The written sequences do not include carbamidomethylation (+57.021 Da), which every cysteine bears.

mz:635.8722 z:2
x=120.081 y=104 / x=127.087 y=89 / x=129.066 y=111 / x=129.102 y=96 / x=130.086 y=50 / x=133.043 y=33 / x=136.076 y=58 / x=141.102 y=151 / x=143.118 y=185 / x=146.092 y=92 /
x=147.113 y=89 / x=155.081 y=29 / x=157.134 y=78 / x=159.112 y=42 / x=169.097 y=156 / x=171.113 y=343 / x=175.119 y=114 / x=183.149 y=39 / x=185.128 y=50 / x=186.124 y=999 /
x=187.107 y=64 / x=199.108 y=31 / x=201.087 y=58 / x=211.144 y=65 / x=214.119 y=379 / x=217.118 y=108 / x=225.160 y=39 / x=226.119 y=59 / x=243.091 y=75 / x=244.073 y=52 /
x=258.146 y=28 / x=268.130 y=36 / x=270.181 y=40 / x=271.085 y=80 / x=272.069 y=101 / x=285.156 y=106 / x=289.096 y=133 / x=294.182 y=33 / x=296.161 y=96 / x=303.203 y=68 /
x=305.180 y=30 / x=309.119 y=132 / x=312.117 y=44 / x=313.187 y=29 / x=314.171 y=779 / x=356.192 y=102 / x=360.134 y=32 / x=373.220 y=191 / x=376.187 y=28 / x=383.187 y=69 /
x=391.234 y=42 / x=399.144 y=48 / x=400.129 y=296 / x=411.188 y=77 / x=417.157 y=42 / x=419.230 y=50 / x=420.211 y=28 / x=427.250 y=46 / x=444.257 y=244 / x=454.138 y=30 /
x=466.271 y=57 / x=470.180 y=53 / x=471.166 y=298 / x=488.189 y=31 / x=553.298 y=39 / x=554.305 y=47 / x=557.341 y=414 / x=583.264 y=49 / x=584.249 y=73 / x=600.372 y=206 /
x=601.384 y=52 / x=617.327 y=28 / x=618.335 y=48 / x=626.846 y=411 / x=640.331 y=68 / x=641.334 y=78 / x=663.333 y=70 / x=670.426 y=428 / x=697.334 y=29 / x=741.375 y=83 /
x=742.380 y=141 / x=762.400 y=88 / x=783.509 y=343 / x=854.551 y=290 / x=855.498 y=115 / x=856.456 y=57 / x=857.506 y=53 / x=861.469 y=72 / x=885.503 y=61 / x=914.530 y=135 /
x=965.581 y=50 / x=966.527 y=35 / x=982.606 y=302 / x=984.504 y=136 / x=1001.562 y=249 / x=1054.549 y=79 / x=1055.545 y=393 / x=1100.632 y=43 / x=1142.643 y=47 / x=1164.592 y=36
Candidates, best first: {"VAVSGGSLPATLAK": "probable, 90%"}
Modifications: none | Formula: C56H99N15O18 | Calculated mass: 1269.7293 Da | Backbone bonds with an ion: 6 of 13 | Residues the ladder does not order: V1-A2, G6-L8, P9-A13
Annotation: 147.113 -> y1; 600.372 -> y6; 857.506 -> y9; 914.530 -> y10; 1001.562 -> y11; 1100.632 -> y12; 171.113 -> b2; 270.181 -> b3; 129.102 -> y1-H2O; 130.086 -> y1-NH3; 143.118 -> a2
Probable co-eluting peptide: QCQALILAPTR/2 at m/z 635.85, with 175.119 -> y1; 289.096 -> b2; 373.220 -> y3; 417.157 -> b3; 444.257 -> y4; 488.189 -> b4; 557.341 -> y5; 670.426 -> y6; 783.509 -> y7; 854.551 -> y8; 982.606 -> y9

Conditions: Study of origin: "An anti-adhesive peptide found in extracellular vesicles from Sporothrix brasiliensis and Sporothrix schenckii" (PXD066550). The specimen is from Sporothrix sp. Proteolysis: trypsin. Mass spectrometer: Orbitrap Exploris 480. Fragmentation method: HCD.